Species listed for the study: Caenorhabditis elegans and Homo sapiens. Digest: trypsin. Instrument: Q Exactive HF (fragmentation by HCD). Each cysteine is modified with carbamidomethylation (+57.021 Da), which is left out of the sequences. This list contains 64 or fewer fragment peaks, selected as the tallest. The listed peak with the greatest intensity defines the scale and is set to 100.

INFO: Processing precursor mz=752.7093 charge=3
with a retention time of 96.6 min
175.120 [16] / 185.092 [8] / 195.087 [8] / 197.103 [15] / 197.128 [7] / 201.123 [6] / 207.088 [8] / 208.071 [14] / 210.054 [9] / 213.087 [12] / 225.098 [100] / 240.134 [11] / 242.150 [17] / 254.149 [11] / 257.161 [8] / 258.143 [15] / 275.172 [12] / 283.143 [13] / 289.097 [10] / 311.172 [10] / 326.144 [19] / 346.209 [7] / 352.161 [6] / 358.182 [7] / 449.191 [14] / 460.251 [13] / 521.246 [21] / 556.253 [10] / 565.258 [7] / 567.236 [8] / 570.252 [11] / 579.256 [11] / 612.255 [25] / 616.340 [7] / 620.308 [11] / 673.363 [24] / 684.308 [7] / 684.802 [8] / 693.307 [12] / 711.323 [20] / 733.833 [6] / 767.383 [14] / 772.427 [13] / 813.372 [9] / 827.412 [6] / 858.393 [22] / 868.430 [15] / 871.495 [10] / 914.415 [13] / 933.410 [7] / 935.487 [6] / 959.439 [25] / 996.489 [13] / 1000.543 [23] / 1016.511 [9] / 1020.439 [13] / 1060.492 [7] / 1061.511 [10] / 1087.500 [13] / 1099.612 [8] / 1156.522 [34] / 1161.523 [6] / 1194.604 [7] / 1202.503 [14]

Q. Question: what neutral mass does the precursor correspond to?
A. Neutral mass: 2255.106 Da; formula: (m/z − 1.00728) × 3.

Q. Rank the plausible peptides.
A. {"SHTGFFVEDHVEVVGGVNAQK": "confident, 99%"}

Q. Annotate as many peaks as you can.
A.
m/z 275.172: y2
m/z 346.209: y3
m/z 460.251: y4
m/z 616.340: y6
m/z 673.363: y7
m/z 772.427: y8
m/z 871.495: y9
m/z 1000.543: y10
m/z 1099.612: y11
m/z 1016.511: y19^2
m/z 225.098: b2
m/z 326.144: b3
m/z 1020.439: b9
m/z 579.256: b10^2
m/z 693.307: b12^2
m/z 257.161: y2-H2O
m/z 258.143: y2-NH3
m/z 207.088: b2-H2O
m/z 570.252: b10-H2O^2
m/z 684.308: b12-H2O^2
m/z 733.833: b13-H2O^2
m/z 197.103: a2
m/z 352.161: internal DHV